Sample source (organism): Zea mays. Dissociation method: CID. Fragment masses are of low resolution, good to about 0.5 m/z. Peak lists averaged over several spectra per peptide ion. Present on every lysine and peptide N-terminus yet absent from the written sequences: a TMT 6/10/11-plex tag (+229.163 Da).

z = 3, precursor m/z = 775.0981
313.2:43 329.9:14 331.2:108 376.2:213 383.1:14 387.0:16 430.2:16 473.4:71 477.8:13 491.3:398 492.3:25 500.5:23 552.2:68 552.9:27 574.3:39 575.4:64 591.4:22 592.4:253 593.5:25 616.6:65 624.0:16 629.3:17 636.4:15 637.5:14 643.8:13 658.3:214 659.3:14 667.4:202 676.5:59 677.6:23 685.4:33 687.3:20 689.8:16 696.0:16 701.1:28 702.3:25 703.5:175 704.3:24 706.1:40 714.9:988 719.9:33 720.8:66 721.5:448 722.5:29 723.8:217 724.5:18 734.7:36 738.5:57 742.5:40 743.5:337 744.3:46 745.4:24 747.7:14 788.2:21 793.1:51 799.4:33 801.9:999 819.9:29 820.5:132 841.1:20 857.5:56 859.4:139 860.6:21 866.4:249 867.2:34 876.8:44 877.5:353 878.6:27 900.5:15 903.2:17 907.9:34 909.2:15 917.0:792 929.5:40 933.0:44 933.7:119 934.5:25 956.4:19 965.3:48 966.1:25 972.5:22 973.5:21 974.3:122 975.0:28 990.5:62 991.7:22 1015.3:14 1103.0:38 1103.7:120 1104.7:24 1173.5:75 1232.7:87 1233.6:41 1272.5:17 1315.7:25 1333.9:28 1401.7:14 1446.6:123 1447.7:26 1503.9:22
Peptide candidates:
  TPFTSGIGLETLGVETDK | 0.99
Chemical formula: C98[13C]8H173N21[15N]2O34
Marked peaks: b_14++ 801.9; b_12-H2O++ 714.9; b_16++ 917.0; y_4 721.5; y_2 491.3; y_6 877.5; b_13-H2O++ or y_12-H2O++ 743.5; y_3 592.4; b_12++ 723.8; y_1 376.2; y_10++ or b_11++ 667.4; y_4-H2O 703.5; y_6-H2O 859.4; y_5 820.5; b_17++ 974.3; b_9 1103.7; b_7 933.7; b_1 331.2; b_10 1232.7; y_2-H2O 473.4; b_4 676.5; b_15-H2O++ 857.5; b_10 isotope 1233.6; y_3-H2O 574.3; y_4 isotope 722.5; y_6 isotope 878.6; y_2 isotope 492.3; y_3 isotope 593.5; b_7 isotope 934.5; y_4-H2O isotope 704.3; b_9 isotope 1104.7; b_4 isotope 677.6; y_6-H2O isotope 860.6